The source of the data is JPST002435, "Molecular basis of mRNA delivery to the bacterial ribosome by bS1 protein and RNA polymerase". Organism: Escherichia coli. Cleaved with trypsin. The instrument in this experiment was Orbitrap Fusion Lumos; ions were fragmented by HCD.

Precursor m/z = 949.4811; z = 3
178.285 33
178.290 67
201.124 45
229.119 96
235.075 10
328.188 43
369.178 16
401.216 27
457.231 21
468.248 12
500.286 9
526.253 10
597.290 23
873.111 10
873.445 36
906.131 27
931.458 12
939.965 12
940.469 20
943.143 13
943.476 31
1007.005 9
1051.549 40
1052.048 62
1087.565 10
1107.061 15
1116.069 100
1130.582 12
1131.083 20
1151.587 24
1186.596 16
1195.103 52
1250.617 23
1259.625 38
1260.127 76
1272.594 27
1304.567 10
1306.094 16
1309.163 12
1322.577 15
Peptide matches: no confident match
Precursor neutral mass: 2845.421 Da